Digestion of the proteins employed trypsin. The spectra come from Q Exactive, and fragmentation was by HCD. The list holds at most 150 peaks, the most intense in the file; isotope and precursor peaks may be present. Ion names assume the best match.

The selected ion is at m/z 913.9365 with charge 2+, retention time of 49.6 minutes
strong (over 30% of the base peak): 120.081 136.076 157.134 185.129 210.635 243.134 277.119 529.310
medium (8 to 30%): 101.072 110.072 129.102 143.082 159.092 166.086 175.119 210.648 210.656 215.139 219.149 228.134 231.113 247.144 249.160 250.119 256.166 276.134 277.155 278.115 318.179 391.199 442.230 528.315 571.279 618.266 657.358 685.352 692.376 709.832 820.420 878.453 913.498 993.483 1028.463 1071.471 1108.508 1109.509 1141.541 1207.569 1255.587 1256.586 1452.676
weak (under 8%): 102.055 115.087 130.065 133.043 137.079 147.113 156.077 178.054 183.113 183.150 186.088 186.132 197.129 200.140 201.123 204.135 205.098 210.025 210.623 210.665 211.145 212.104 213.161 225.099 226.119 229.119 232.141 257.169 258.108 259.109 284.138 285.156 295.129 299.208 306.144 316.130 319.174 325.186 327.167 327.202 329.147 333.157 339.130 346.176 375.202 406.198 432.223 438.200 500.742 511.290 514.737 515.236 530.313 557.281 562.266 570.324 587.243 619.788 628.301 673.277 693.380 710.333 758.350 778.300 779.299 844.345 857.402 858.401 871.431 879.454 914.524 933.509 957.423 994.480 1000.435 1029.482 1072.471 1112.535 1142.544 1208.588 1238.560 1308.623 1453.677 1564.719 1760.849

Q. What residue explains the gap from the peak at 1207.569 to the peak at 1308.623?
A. Delta = 101.054; match: threonine (T) (residue mass 101.048).

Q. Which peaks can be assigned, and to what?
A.
101.072 → Imm-Q
120.081 → Imm-F
136.076 → Imm-Y
137.079 → Imm-Y iso1
159.092 → Imm-W
175.119 → y1
219.149 → a2
232.141 → y2
247.144 → b2
319.174 → y3
333.157 → FQG internal
375.202 → b3
432.223 → b4
529.310 → y5
530.313 → y5 iso1
692.376 → y6
693.380 → y6 iso1
878.453 → y7
879.454 → y7 iso1
993.483 → y8
994.480 → y8 iso1
1108.508 → y9
1109.509 → y9 iso1
1207.569 → y10
1308.623 → y11
1452.676 → y13
1453.677 → y13 iso1

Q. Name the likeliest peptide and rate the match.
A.
#1 VFQGSTVDDWYPLSGR [confident, 99%]

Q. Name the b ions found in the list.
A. b2, b3 and b4.